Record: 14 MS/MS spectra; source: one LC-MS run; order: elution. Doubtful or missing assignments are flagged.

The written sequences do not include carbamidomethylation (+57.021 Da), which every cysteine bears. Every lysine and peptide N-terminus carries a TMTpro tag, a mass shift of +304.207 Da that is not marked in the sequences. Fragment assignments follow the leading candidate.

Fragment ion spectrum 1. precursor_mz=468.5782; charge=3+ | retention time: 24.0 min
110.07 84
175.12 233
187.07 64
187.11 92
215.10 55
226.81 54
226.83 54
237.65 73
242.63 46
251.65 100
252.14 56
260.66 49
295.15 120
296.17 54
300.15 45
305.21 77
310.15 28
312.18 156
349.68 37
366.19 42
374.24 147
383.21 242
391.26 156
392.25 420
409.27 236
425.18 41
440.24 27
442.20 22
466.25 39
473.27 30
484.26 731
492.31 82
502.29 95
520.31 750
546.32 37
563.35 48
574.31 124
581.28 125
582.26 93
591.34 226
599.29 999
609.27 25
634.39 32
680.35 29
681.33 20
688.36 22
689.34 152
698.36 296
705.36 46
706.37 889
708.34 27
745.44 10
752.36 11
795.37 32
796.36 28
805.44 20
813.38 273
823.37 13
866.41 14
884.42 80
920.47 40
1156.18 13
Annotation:
m/z 110.07: immonium H
m/z 175.12: y1
m/z 187.07: internal AD
m/z 187.11: internal DV-CO
m/z 215.10: internal DV
m/z 242.63: y4++
m/z 295.15: y2-NH3
m/z 300.15: y5++
m/z 305.21: intact tag
m/z 310.15: internal TAH
m/z 312.18: y2
m/z 349.68: y6++
m/z 366.19: y3-NH3
m/z 383.21: y3
m/z 392.25: b1
m/z 425.18: internal DTAH
m/z 466.25: y4-H2O
m/z 484.26: y4
m/z 492.31: a2
m/z 502.29: b2-H2O
m/z 520.31: b2
m/z 563.35: a3
m/z 574.31: b3-NH3
m/z 581.28: y5-H2O
m/z 582.26: y5-NH3
m/z 591.34: b3
m/z 599.29: y5
m/z 680.35: y6-H2O
m/z 681.33: y6-NH3
m/z 688.36: b4-H2O
m/z 689.34: b4-NH3
m/z 698.36: y6
m/z 706.37: b4
m/z 795.37: y7-H2O
m/z 796.36: y7-NH3
m/z 805.44: b5
m/z 813.38: y7
m/z 866.41: y8-H2O
m/z 884.42: y8
m/z 920.47: b6
Candidate: SQADVDTAHR (confidence 0.99)
Observed mass: 1402.713 Da

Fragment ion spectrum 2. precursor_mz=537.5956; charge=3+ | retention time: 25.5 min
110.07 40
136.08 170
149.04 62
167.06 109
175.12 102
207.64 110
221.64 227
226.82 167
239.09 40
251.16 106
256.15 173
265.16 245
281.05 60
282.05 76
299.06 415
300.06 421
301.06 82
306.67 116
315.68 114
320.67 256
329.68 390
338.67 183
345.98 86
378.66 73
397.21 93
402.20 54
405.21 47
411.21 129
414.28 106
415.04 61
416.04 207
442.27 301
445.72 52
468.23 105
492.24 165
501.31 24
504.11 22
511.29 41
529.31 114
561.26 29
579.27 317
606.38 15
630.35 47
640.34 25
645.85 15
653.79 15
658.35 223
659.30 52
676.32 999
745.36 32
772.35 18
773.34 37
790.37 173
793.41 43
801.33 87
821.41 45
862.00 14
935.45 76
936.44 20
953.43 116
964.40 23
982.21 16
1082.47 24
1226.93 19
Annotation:
m/z 110.07: immonium H
m/z 136.08: immonium Y
m/z 175.12: y1
m/z 221.64: b1++
m/z 256.15: b2-H2O++
m/z 265.16: b2++
m/z 320.67: b3-H2O++
m/z 329.68: b3++
m/z 338.67: y6++
m/z 402.20: b4-H2O++
m/z 405.21: y3
m/z 411.21: b4++
m/z 414.28: a1
m/z 442.27: b1
m/z 468.23: b5++
m/z 492.24: y4
m/z 501.31: a2
m/z 511.29: b2-H2O
m/z 529.31: b2
m/z 561.26: y5-H2O
m/z 579.27: y5
m/z 630.35: a3
m/z 640.34: b3-H2O
m/z 658.35: b3
m/z 659.30: y6-NH3
m/z 676.32: y6
m/z 773.34: y7-NH3
m/z 790.37: y7
m/z 793.41: a4
m/z 821.41: b4
m/z 935.45: b5
m/z 953.43: y8
m/z 1082.47: y9
Candidate: HSEYNPSSTER (confidence 0.99)
Observed mass: 1609.765 Da

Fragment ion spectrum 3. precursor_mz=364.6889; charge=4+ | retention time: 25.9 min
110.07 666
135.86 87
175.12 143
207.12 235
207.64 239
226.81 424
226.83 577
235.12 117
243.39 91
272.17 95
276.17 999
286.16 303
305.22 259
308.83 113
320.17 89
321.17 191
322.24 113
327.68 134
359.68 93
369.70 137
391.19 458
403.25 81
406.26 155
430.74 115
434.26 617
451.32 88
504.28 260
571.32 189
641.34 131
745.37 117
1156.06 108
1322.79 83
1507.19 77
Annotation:
m/z 110.07: immonium H
m/z 175.12: y1
m/z 207.12: internal PH-CO
m/z 235.12: internal PH
m/z 276.17: y2
m/z 286.16: b2++
m/z 305.22: intact tag
m/z 321.17: y5++
m/z 359.68: b3++
m/z 369.70: y6++
m/z 391.19: y3
m/z 406.26: a1
m/z 434.26: b1
m/z 504.28: y4
m/z 571.32: b2
m/z 641.34: y5
Candidate: EHM[Oxidation]PHIDTR (confidence 0.99)
Observed mass: 1454.726 Da

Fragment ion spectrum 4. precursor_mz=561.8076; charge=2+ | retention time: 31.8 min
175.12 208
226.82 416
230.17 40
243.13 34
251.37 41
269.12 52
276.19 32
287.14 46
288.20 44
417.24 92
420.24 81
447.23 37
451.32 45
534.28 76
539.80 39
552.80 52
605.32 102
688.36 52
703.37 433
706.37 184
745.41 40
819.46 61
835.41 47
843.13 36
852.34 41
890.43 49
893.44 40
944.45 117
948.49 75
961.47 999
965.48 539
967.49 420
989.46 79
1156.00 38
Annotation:
m/z 175.12: y1
m/z 287.14: y2-NH3
m/z 417.24: y3
m/z 420.24: b1
m/z 534.28: b2
m/z 552.80: parent-H2O++
m/z 605.32: b3
m/z 688.36: b4-H2O
m/z 703.37: y6
m/z 706.37: b4
m/z 819.46: b5
m/z 948.49: b6
Candidate: DNATLER (confidence 0.99)
Observed mass: 1121.601 Da

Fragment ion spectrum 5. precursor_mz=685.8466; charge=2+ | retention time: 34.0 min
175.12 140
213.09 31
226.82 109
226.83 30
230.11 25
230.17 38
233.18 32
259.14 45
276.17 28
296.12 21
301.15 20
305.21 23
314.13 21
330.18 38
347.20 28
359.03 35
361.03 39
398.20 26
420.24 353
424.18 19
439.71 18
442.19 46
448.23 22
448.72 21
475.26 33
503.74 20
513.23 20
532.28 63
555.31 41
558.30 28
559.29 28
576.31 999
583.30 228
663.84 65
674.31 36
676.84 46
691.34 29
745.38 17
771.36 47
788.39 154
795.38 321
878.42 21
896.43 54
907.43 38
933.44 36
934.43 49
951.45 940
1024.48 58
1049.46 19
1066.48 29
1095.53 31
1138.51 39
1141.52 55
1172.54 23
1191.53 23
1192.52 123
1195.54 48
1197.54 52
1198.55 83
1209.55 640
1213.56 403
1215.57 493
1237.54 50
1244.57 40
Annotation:
m/z 175.12: y1
m/z 213.09: internal PD
m/z 230.11: internal TQ
m/z 259.14: y2-NH3
m/z 276.17: y2
m/z 296.12: internal PDT-H2O
m/z 301.15: internal TQA
m/z 305.21: intact tag
m/z 314.13: internal PDT
m/z 330.18: y3-NH3
m/z 347.20: y3
m/z 420.24: b1
m/z 442.19: internal PDTQ
m/z 475.26: y4
m/z 513.23: internal PDTQA
m/z 555.31: a2
m/z 558.30: y5-H2O
m/z 559.29: y5-NH3
m/z 576.31: y5
m/z 583.30: b2
m/z 674.31: y6-NH3
m/z 676.84: parent-H2O++
m/z 691.34: y6
m/z 771.36: y7-NH3
m/z 788.39: y7
m/z 795.38: b4
m/z 878.42: b5-H2O
m/z 896.43: b5
m/z 933.44: y8-H2O
m/z 934.43: y8-NH3
m/z 951.45: y8
m/z 1024.48: b6
m/z 1095.53: b7
Candidate: DYPDTQATR (confidence 0.99)
Observed mass: 1369.679 Da

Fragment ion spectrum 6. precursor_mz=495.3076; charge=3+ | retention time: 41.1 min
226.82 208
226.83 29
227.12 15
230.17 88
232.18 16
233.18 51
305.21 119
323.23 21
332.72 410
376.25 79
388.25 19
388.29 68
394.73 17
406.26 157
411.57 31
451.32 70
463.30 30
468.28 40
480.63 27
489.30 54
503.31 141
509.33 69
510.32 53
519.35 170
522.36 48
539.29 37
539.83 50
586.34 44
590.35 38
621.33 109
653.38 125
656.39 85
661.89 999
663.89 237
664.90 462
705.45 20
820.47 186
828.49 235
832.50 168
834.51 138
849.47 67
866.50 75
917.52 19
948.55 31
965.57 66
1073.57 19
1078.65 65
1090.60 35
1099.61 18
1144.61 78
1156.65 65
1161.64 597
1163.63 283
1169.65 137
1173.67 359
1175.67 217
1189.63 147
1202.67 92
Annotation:
m/z 305.21: intact tag
m/z 332.72: y3++
m/z 406.26: b1
m/z 489.30: parent-H2O+++
m/z 519.35: b2
m/z 539.83: y7++
m/z 705.45: b4
m/z 820.47: b5
m/z 849.47: y5-NH3
m/z 866.50: y5
m/z 948.55: y6-NH3
m/z 965.57: y6
m/z 1078.65: y7
Candidate: TIVSDKGR (confidence 0.99)
Observed mass: 1482.901 Da

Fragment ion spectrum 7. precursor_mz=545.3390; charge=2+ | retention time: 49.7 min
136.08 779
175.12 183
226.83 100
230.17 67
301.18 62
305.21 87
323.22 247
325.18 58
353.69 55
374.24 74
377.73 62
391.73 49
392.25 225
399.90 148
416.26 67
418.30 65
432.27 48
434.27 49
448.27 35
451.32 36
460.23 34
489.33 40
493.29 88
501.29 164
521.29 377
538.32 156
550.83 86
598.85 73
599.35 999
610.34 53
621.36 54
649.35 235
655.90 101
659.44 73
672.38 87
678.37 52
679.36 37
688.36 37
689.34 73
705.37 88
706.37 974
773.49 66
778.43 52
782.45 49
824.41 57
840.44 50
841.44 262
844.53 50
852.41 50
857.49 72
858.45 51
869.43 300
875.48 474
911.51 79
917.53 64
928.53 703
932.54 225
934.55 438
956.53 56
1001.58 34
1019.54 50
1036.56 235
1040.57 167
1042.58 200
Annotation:
m/z 175.12: y1
m/z 301.18: y6++
m/z 305.21: intact tag
m/z 418.30: b1
m/z 489.33: b2
m/z 659.44: b4
m/z 672.38: y7
m/z 773.49: b5
m/z 844.53: b6
Candidate: LAGLNAAR (confidence 0.70); alternatively LAGINAAR (confidence 0.20)
Observed mass: 1088.663 Da

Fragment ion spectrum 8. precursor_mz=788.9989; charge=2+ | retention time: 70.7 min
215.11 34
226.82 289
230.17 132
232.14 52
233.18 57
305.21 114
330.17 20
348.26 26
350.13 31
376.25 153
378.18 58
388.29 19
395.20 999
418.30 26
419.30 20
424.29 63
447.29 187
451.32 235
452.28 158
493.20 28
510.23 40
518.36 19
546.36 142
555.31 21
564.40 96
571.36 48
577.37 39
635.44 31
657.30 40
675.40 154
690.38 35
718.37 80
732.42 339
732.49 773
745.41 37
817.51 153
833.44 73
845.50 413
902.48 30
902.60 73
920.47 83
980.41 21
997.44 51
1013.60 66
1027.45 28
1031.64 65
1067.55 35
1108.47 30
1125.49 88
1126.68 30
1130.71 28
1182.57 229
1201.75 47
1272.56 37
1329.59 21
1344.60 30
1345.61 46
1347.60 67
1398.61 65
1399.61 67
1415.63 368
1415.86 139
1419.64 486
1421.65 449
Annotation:
m/z 305.21: intact tag
m/z 348.26: a1
m/z 376.25: b1
m/z 419.30: a2
m/z 447.29: b2
m/z 451.32: y1
m/z 518.36: a3
m/z 546.36: b3
m/z 564.40: y2
m/z 635.44: y3
m/z 675.40: b4
m/z 732.42: b5
m/z 732.49: y4
m/z 817.51: a6
m/z 845.50: b6
m/z 902.60: y6
m/z 1013.60: b8
m/z 1031.64: y7
m/z 1126.68: b9
m/z 1130.71: y8
m/z 1201.75: y9
Candidate: AAVEGIPALK (confidence 0.99)
Observed mass: 1575.983 Da

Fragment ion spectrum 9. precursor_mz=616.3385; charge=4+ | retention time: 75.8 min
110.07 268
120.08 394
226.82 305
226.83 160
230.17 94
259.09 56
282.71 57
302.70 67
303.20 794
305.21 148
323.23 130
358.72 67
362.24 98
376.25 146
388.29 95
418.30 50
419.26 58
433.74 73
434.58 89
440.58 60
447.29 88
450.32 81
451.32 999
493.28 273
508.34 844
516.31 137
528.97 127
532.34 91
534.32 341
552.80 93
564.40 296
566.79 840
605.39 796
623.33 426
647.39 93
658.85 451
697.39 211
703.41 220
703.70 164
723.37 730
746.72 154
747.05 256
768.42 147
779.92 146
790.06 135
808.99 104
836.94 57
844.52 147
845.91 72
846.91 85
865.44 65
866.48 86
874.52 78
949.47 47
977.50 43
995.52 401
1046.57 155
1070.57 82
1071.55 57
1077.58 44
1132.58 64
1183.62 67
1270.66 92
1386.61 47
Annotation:
m/z 110.07: immonium H
m/z 305.21: intact tag
m/z 376.25: b1
m/z 447.29: b2
m/z 516.31: b3-H2O
m/z 534.32: b3
m/z 647.39: y5
m/z 697.39: b4
m/z 768.42: b5
m/z 874.52: y7
m/z 1046.57: y9
m/z 1183.62: y10
m/z 1270.66: y11
Candidate: AASYAPTLISHGDQVLPYVR (confidence 0.90)
Observed mass: 2461.325 Da

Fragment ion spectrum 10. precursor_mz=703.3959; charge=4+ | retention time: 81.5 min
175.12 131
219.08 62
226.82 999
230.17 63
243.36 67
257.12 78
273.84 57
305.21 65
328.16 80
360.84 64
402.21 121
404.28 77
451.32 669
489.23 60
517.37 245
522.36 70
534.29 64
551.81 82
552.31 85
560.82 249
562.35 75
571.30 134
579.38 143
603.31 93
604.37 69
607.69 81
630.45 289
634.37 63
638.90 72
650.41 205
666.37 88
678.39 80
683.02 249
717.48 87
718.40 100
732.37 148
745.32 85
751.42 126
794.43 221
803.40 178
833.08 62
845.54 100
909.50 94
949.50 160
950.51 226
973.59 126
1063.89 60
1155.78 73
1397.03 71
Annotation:
m/z 257.12: internal AGQ
m/z 305.21: intact tag
m/z 328.16: internal AAGQ
m/z 404.28: b1
m/z 451.32: y1
m/z 517.37: b2
m/z 562.35: y2-NH3
m/z 579.38: y2
m/z 630.45: b3
m/z 650.41: y3
m/z 717.48: b4
m/z 845.54: b5
m/z 973.59: b6
Candidate: VILSQQM[Oxidation]ASAIIAAGQEEAQK (confidence 0.90)
Observed mass: 2809.554 Da

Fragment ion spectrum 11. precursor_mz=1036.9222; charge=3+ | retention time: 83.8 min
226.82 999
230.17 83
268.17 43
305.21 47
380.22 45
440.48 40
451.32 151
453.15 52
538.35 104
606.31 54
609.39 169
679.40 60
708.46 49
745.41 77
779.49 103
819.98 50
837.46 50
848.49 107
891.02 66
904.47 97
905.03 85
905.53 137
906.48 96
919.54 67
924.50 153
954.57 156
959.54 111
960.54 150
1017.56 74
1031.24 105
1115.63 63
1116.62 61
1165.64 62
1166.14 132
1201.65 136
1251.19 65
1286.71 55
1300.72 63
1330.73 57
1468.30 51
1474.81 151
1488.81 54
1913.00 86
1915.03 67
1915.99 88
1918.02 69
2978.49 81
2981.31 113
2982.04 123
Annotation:
m/z 268.17: internal PLG
m/z 305.21: intact tag
m/z 451.32: y1
m/z 538.35: y2
m/z 609.39: y3
m/z 679.40: b10++
m/z 708.46: y4
m/z 779.49: y5
m/z 819.98: b13++
m/z 848.49: b14++
m/z 905.03: b15++
m/z 905.53: b15++ M+1
m/z 954.57: b16++
m/z 1031.24: parent-NH3+++
m/z 1165.64: b20++
m/z 1166.14: b20++ M+1
m/z 1201.65: y9
m/z 1300.72: y10
Candidate: GALALVERNEAPLGIVYGSDAVASK (confidence 0.90)
Observed mass: 3107.745 Da

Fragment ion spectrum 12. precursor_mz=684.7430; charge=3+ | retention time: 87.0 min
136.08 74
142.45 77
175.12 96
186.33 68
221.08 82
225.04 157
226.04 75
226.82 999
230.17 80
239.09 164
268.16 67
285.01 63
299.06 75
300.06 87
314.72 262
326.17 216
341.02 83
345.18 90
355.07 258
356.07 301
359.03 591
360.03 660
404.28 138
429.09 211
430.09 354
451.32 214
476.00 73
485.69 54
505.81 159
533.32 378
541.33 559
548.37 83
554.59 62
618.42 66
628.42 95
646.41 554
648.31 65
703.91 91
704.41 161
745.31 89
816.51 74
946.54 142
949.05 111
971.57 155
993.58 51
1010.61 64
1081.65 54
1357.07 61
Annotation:
m/z 175.12: y1
m/z 268.16: internal PGI
m/z 314.72: y5++
m/z 326.17: internal PID
m/z 404.28: b1
m/z 505.81: y9++
m/z 533.32: b2
m/z 541.33: y10++
m/z 618.42: a3
m/z 628.42: y5
m/z 646.41: b3
m/z 703.91: y13++
m/z 971.57: b6
m/z 993.58: y9-NH3
m/z 1010.61: y9
m/z 1081.65: y10
Candidate: VEIPIDAPGIDALLRR (confidence 0.90)
Observed mass: 2051.207 Da

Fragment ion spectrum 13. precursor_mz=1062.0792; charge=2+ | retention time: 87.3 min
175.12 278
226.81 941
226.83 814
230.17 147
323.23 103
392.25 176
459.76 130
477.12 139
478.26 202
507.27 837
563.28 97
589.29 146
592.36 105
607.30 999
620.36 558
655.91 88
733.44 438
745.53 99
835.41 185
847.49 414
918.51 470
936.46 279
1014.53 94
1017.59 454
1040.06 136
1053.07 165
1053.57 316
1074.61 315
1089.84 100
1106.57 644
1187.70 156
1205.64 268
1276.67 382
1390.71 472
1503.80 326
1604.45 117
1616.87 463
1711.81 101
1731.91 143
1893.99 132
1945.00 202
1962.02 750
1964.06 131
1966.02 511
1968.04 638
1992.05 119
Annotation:
m/z 175.12: y1
m/z 392.25: b1
m/z 478.26: y4
m/z 507.27: b2
m/z 589.29: y5-H2O
m/z 592.36: a3
m/z 607.30: y5
m/z 620.36: b3
m/z 733.44: b4
m/z 835.41: y7
m/z 847.49: b5
m/z 918.51: b6
m/z 936.46: y8
m/z 1017.59: b7
m/z 1053.07: parent-H2O++
m/z 1053.57: parent-NH3++
m/z 1074.61: b8
m/z 1106.57: y10
m/z 1187.70: b9
m/z 1205.64: y11
m/z 1276.67: y12
m/z 1390.71: y13
m/z 1503.80: y14
m/z 1616.87: y15
m/z 1731.91: y16
Candidate: SDILNAVGITLDETTTR (confidence 0.99)
Observed mass: 2122.144 Da

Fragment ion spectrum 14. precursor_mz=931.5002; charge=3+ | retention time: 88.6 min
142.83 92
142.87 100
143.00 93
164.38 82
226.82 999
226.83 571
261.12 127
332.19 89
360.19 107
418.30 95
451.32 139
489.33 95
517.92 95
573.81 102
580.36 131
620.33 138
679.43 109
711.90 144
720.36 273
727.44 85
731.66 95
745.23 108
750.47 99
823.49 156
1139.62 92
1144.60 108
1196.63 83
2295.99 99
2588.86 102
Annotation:
m/z 418.30: b1
m/z 451.32: y1
m/z 580.36: y2
m/z 679.43: y3
m/z 750.47: y4
m/z 823.49: b4
m/z 1196.63: b8
Candidate: IEYLGGCVNEMPYVLAVEK (confidence 0.90)
Observed mass: 2791.479 Da

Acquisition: Proteolysis was carried out with trypsin. The mass spectrometer used for acquisition was Orbitrap Fusion Lumos.